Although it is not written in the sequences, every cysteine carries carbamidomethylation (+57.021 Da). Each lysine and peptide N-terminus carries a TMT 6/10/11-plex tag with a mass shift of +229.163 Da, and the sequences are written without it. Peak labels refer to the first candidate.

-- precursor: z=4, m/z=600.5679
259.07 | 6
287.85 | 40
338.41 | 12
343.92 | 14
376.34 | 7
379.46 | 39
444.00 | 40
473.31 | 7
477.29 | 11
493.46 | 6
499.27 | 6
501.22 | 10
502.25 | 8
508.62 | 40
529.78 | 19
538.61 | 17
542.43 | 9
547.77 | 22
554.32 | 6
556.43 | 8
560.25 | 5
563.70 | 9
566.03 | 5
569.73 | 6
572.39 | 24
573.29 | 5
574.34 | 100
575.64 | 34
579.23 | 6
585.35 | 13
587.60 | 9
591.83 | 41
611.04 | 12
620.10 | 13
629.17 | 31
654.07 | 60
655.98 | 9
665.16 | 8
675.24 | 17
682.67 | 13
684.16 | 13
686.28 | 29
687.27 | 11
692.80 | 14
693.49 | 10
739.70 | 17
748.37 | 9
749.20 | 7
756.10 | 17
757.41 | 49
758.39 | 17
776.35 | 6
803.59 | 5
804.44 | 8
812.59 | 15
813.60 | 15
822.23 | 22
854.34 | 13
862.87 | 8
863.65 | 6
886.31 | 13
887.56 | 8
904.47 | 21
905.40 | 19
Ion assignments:
376.34 → y1 +K
477.29 → y2 +T
574.34 → y3 +P
287.85 → y3++
675.24 → y4 +T
338.41 → y4++
776.35 → y5 +T
692.80 → y10++
822.23 → y12++ +EE
501.22 → b3 +AAE
686.28 → b6 +AGG
886.31 → b8 +AE
508.62 → b9++ +E
654.07 → b11++ +QY
756.10 → b13++ +GF
812.59 → b14++ +L
862.87 → b15++ +T
556.43 → y3-H2O
554.32 → b4-H2O
499.27 → b9-H2O++
904.47 → b16-H2O++
473.31 → a3
572.39 → b10++ or b4
629.17 → b5 or y9++
757.41 → b7 or y11++
687.27 → b6 isotope
Peptide matches:
1. AAEAGGAEEQYGFLTTPTK, confident
Molecular formula: C101[13C]8H169N23[15N]2O35
Monoisotopic mass: 2398.2422 Da
Precursor error: +0.1 ppm
Intensity explained: 53%
Organism: Homo sapiens
Observed mass: 2398.242 Da

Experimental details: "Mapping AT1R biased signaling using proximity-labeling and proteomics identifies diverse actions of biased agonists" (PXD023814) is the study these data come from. Source species: Homo sapiens. Sample details: material: cells (streptavidin-enriched proximity-labeled proteins); genotype: doxycycline-inducible AT1R-APEX overexpression; extract: biotin-streptavidin enrichment; method: TMT multiplexed labeling, Orbitrap. Protein cleavage by trypsin. Method used for fragmentation: CID. Expect fragment mass errors of up to 0.5 m/z.